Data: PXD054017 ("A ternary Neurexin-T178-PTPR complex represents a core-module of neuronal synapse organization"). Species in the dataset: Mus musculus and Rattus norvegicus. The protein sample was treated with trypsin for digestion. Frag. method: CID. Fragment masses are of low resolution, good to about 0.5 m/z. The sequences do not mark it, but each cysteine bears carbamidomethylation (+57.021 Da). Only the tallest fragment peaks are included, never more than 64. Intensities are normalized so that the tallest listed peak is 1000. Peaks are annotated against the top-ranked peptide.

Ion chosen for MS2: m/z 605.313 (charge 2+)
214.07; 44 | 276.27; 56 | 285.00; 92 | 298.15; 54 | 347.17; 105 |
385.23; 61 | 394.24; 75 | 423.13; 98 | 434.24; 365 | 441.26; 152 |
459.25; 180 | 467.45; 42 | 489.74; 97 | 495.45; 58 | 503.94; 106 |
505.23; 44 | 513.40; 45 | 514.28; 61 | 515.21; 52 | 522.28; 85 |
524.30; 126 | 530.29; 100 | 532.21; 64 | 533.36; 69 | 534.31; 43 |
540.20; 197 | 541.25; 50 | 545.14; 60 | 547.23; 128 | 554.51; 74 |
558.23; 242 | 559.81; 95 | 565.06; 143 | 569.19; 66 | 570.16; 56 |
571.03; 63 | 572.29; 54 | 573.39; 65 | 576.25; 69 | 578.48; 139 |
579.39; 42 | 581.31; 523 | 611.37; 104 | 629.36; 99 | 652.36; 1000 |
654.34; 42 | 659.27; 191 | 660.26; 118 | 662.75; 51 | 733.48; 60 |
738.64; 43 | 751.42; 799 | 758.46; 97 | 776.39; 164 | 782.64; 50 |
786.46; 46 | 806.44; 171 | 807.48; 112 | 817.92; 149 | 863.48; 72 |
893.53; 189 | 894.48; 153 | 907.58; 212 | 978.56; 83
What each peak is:
m/z 652.36: y6
m/z 751.42: y7
m/z 581.31: y5
m/z 434.24: y4
m/z 558.23: b6
m/z 907.58: y8
m/z 540.20: b6-H2O
m/z 459.25: b5
m/z 776.39: b8
m/z 441.26: b5-H2O
m/z 347.17: y3
m/z 611.37: b7-H2O
m/z 530.29: a6
m/z 629.36: b7
m/z 758.46: b8-H2O
m/z 489.74: y9^2
m/z 978.56: y9
m/z 863.48: b9
m/z 533.36: y10^2
m/z 733.48: y7-H2O
m/z 276.27: y2
m/z 214.07: b3-H2O
Top candidate: SGSAK(fo)VAFSATR, 0.90
Molecular formula: C51H84N16O18
Monoisotopic mass: 1208.6150 Da
Share of listed intensity explained: 58%
Precursor neutral mass: 1208.611 Da